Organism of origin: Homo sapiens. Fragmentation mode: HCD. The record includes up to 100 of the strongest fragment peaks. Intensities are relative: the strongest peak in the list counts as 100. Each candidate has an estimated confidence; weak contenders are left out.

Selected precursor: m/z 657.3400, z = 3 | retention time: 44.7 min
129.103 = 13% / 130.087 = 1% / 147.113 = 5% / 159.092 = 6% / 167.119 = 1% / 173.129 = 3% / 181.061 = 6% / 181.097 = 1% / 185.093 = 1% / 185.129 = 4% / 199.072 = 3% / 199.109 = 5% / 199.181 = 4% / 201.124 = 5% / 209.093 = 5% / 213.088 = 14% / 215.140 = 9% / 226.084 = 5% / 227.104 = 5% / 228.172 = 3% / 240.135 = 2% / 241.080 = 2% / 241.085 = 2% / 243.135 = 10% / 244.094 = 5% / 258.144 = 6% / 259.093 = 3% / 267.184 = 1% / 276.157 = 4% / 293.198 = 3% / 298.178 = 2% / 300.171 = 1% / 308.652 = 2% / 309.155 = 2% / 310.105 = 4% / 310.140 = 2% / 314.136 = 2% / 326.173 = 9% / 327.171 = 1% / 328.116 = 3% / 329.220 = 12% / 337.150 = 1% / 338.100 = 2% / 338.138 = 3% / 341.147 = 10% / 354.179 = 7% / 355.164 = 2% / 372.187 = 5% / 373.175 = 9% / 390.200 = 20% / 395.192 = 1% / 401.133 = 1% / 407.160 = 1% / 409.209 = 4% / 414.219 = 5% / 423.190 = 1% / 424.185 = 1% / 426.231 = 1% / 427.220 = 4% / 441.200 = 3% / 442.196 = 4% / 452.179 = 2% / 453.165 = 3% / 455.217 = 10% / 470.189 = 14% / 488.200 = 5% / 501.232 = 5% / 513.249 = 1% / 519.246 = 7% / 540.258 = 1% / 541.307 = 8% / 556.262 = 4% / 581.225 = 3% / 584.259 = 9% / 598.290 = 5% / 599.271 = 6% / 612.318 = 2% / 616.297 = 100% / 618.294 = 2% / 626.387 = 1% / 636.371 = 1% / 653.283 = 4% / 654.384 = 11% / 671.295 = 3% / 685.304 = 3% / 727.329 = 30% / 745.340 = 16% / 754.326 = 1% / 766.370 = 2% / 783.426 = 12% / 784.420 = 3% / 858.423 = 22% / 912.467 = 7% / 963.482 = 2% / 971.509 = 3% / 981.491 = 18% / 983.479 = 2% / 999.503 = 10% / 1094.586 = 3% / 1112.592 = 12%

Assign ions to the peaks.
y1-H2O = 129.103; y1-NH3 = 130.087; y1 = 147.113; VT-CO internal = 173.129; TP-H2O internal = 181.097; PD-CO internal = 185.093; TP internal = 199.109; VT internal = 201.124; EP-H2O internal = 209.093; PD internal = 213.088; IE-CO internal = 215.140; EN-H2O internal = 226.084; EP internal = 227.104; b2 = 228.172; EE-H2O internal = 241.085; IE internal = 243.135; EN internal = 244.094; y2-H2O = 258.144; EE internal = 259.093; y2 = 276.157; VTP internal = 298.178; y5 2+ = 308.652; TPD internal = 314.136; PDI internal = 326.173; b3 = 329.220; PEN internal = 341.147; y3-H2O = 372.187; y6 2+ = 373.175; y3 = 390.200; TPDI internal = 427.220; PDIE internal = 455.217; EPEN internal = 470.189; y4-H2O = 501.232; y4 = 519.246; PDIEE internal = 584.259; y5-H2O = 598.290; y5-NH3 = 599.271; y5 = 616.297; a6 = 626.387; b6-H2O = 636.371; b6 = 654.384; PDIEES internal = 671.295; y6-H2O = 727.329; y6 = 745.340; b7 = 783.426; y7 = 858.423; b8 = 912.467; y8 = 971.509; b9-H2O = 981.491; b9 = 999.503; b10-H2O = 1094.586; b10 = 1112.592

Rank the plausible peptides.
1. KVTPDIEESLLEPENEK (confidence 99%)